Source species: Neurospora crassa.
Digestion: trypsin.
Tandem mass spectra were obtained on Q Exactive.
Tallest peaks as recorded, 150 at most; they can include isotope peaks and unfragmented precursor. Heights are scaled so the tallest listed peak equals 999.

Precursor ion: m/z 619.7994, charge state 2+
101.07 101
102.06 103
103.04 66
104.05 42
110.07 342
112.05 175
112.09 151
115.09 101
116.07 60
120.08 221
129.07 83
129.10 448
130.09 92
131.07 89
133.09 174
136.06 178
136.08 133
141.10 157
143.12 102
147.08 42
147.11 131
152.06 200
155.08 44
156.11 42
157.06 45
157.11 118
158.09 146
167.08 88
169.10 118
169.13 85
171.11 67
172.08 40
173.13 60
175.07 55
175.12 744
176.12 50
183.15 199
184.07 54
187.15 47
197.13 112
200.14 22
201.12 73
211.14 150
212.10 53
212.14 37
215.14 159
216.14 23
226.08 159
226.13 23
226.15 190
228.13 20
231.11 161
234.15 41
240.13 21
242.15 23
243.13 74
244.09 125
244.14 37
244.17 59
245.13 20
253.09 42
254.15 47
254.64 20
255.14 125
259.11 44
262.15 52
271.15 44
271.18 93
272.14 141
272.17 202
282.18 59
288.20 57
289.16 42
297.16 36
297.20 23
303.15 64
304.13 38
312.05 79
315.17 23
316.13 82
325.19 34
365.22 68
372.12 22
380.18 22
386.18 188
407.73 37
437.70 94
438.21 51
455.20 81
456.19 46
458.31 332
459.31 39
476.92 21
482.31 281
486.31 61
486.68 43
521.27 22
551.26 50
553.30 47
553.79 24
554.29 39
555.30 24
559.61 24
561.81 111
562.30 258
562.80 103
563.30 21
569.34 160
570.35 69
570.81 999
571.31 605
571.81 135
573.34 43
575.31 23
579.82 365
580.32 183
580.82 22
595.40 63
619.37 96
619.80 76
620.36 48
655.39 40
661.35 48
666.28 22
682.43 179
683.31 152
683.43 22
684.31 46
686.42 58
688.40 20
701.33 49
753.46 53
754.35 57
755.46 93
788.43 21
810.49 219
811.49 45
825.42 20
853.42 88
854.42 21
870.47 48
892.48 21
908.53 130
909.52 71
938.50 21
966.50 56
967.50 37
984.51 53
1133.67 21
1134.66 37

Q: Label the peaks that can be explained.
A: 570.81 = parent-H3PO4^2; 175.12 = y1; 571.31 = parent-H3PO4^2 isotope; 458.31 = y4; 386.18 = b3; 683.31 = b6-H3PO4; 112.09 = R-NH3 immonium; 158.09 = y1-NH3; 571.81 = parent-H3PO4^2 2nd isotope; 157.11 = y1-H2O; 271.18 = y2-NH3; 853.42 = y7; 455.20 = b4-H3PO4; 619.80 = parent^2; 686.42 = y6; 754.35 = b7-H3PO4; 288.20 = y2; 966.50 = b9-H3PO4; 984.51 = y9-H3PO4; 176.12 = y1 isotope; 870.47 = y8-H3PO4; 684.31 = b6-H3PO4 isotope; 271.15 = b2; 573.34 = y5; 459.31 = y4 isotope; 967.50 = b9-H3PO4 isotope; 854.42 = y7 isotope

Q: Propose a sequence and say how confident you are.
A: RNDS(ph)IDAVLR
Est. probability: 0.99

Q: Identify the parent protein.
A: Uncharacterized protein (NCU02656, Q7SH72), residues 166 to 175.

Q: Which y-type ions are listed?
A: y1, y2, y4, y5, y6 and y7.